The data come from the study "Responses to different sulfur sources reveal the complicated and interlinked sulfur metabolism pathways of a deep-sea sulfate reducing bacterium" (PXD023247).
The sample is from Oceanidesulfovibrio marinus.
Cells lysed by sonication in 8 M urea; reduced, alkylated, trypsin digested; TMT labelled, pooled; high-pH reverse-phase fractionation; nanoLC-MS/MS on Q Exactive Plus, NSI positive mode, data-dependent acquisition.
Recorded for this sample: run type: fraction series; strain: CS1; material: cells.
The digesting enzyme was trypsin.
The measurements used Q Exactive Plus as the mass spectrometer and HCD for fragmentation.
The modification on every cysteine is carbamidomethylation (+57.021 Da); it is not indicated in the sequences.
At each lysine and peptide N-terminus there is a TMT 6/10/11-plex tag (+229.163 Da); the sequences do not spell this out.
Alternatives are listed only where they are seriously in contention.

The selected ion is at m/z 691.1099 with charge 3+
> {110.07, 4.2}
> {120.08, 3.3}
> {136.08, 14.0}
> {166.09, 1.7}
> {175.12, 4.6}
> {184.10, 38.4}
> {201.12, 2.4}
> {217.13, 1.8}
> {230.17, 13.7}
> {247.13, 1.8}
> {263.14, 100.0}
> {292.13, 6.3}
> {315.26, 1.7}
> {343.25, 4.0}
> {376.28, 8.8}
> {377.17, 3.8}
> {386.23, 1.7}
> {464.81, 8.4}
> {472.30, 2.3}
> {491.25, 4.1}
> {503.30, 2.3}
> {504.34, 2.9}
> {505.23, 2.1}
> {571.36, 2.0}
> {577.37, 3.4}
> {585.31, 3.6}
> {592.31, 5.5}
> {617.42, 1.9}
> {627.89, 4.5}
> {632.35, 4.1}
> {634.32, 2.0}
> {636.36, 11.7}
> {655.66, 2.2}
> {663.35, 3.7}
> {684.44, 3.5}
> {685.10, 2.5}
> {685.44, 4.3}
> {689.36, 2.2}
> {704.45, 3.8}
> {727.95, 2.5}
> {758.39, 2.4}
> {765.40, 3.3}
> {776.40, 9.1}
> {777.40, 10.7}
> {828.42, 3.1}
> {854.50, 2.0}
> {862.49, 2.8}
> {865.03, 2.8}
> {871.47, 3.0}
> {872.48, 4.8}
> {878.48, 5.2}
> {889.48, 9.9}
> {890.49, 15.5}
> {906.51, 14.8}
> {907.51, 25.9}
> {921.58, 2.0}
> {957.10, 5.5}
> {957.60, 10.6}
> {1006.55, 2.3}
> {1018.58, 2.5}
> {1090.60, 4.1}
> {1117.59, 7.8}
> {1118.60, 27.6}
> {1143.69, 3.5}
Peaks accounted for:
ion	m/z
cleaved tag	230.17
a1	315.26
b1	343.25
y1	376.28
b4²⁺	464.81
b2	472.30
y2	504.34
b3	571.36
b7²⁺	577.37
y3	617.42
b8²⁺	627.89
b9²⁺	684.44
precursor-H2O³⁺	685.10
precursor-NH3³⁺	685.44
y4	704.45
b10²⁺	727.95
y12²⁺	865.03
y9	1143.69
Call: IEVKPGATLSLQK, probability 0.90
Modified residues: only the fixed ones
Molecular formula: C86[13C]12H170N19[15N]3O25
Theoretical neutral mass: 2070.3021 Da
Error: +2.8 ppm
Share of listed intensity explained: 16%
Bond coverage: 10 of 12
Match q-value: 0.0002
Precursor neutral mass: 2070.308 Da
Order taken from the database: P5-A7